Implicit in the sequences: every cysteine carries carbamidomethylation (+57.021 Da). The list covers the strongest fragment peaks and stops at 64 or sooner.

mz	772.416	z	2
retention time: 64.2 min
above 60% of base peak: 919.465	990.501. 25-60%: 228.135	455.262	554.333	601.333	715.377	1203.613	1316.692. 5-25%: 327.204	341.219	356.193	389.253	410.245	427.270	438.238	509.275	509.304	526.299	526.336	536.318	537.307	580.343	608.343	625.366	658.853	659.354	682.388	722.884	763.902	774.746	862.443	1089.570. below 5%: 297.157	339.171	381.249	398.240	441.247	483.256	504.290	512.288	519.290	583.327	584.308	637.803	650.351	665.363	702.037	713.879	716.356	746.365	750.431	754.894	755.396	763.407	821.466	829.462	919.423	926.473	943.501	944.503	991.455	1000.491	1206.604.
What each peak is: 990.50 (y_9), 919.47 (y_8), 601.33 (y_5), 554.33 (b_5), 455.26 (b_4), 715.38 (y_6), 1203.61 (y_11), 1316.69 (y_12), 228.14 (b_2), 1089.57 (y_10), 862.44 (y_7), 625.37 (b_6), 341.22 (b_3), 537.31 (b_5-NH3), 438.24 (b_4-NH3), 327.20 (int. LNV), 763.90 (precursor-NH3++), 722.88 (y_13++), 427.27 (a_4), 608.34 (b_6-NH3), 526.34 (a_5), 682.39 (b_7), 356.19 (int. QLN), 659.35 (y_12++ isotope), 658.85 (y_12++), 536.32 (b_5-H2O), 389.25 (y_3), 713.88 (y_13-H2O++), 763.41 (precursor-H2O++), 665.36 (b_7-NH3), 926.47 (b_9-NH3), 584.31 (y_5-NH3), 398.24 (int. LNVA), 829.46 (b_8), 943.50 (b_9)
Possible peptides:
1. VQLNVAGFNPDTIR (0.99)
PTMs: none
Molecular formula: C68H110N20O21
Calculated mass: 1542.8154 Da
Cleavages seen: 10 of 13

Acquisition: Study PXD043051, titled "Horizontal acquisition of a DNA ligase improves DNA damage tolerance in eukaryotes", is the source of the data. Sample organism: Adineta vaga. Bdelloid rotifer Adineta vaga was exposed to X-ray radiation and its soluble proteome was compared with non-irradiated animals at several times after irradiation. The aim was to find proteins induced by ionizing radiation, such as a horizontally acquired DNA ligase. Digested with trypsin. Spectra from timsTOF Pro.